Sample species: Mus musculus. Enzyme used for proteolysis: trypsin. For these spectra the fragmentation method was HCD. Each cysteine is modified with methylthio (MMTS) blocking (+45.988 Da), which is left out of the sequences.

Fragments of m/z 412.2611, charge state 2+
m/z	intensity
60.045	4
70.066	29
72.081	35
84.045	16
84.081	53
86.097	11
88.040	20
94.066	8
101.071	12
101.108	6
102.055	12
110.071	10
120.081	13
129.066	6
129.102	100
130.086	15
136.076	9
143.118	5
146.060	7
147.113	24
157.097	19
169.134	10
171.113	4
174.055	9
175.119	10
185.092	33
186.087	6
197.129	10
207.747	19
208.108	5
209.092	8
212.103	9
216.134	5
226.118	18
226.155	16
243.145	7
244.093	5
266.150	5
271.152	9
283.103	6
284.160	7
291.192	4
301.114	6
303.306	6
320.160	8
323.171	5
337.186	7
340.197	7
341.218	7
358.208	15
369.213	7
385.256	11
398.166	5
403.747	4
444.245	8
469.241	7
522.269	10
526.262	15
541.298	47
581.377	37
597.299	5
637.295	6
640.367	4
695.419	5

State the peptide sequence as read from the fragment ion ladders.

Precursor: m/z 412.2611; charge: 2+; neutral mass: 822.508 Da.

The y-ion series, read from the C-terminus, with a start of 19.018 (water plus a proton):
y1 175.119: +156.101 = R
y3 385.256: +210.137 = a gap that fits L/I + P (order open)
y5 581.377: +196.121 = a gap that fits P + V (order open)
y6 695.419: +114.042 = N
What remains between the final y ion and the whole peptide (MH+)? 128.10 = K

b fragments, read from the N-terminus, starting with one proton (1.007):
b2 243.145: +242.138 = a gap that fits E + L/I, or K + N (order open)
b3 340.197: +97.052 = P

b 340.197 plus y 385.256 differs from the neutral mass plus two protons by 99.07 = V

What the steps support is KNPV[210.137]R; they leave the rest open.

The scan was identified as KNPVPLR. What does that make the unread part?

The gap of 210.137 is PL, calculated 210.137.
Calculated mass 822.508 Da; observed 822.508 Da.

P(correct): 95%
Peak labels:
K-17 immonium 84.08
y(5) 581.38
V immonium 72.08
P immonium 70.07
b(2)-17 226.12
L/I immonium 86.10
y(3) 385.26
y(1) 175.12
b(3) 340.20
b(2) 243.15
a(1) 101.11
b(3)-17 323.17
y(6) 695.42
prec-17^2 403.75
y(5)^2 291.19